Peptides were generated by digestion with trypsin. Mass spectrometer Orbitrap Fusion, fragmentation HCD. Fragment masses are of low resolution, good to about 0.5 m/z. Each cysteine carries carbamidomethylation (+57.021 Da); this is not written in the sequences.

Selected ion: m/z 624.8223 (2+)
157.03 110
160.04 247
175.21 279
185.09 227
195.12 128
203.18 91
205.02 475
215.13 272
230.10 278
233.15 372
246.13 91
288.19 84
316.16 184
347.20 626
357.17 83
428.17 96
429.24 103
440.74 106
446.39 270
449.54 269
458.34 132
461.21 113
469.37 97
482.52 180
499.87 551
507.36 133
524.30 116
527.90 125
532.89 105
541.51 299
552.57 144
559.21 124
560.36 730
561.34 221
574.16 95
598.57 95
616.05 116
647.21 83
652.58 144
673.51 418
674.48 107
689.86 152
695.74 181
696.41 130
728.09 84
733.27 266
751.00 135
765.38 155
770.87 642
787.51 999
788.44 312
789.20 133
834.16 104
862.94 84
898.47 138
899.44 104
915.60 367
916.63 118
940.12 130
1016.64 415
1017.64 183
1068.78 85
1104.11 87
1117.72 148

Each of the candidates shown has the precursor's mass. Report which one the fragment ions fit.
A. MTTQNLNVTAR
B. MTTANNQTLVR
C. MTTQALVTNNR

A - MTTQNLNVTAR. Matched b and y ions by option: 13 for A, 8 for B and 9 for C.

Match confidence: very strong
Fragment assignments: y1+ (175.21) | b2-H2O+ (215.13) | b2+ (233.15) | y2+ (246.13) | b3-H2O+ (316.16) | y3+ (347.20) | y4+ (446.39) | y8++ (458.34) | y9-H2O++ (499.87) | y5+ (560.36) | y5+ isotope (561.34) | prec-H2O++ (616.05) | y6+ (673.51) | y6+ isotope (674.48) | y7+ (787.51) | y7+ isotope (788.44) | y8+ (915.60) | y8+ isotope (916.63) | y9+ (1016.64) | y9+ isotope (1017.64) | y10+ (1117.72)